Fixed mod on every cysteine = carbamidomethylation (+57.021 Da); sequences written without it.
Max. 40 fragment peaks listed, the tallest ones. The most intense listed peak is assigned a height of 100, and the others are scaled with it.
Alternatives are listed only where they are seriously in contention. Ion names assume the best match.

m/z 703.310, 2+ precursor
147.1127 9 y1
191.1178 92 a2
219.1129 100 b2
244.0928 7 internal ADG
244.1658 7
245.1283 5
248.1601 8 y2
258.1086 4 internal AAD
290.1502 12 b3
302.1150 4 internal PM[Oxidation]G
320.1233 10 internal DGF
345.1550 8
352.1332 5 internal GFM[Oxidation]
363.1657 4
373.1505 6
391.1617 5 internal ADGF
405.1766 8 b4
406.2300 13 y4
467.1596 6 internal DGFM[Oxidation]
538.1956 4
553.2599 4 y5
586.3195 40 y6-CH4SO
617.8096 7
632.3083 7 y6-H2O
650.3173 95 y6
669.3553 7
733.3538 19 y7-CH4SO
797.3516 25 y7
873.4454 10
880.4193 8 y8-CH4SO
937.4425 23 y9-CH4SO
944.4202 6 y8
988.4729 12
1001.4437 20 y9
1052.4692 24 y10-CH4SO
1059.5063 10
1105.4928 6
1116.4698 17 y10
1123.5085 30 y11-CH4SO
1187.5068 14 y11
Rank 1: FAADGFM[Oxidation]PM[Oxidation]GTTK (99%)
Monoisotopic mass: 1404.6054 Da; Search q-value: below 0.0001; Protein: pyruvate dehydrogenase (NADP(+)) (EHI_051060, C4LTX6); Residues: 653-665; Protein's organism: Entamoeba histolytica; Observed mass: 1404.605 Da; Order taken from the database: F1-A2, G10-T11

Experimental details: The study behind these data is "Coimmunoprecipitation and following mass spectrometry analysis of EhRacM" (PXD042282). Sample organism: Entamoeba histolytica HM-1:IMSS. Recorded for this sample: strain: HM-1:IMSS; material: trophozoites; genotype: HA-EhRacM overexpression; treatment: DSP crosslinking; medium: BIS medium; extract: anti-HA co-immunoprecipitation eluate. Protein cleavage by trypsin. The spectra were recorded on Orbitrap Fusion Lumos.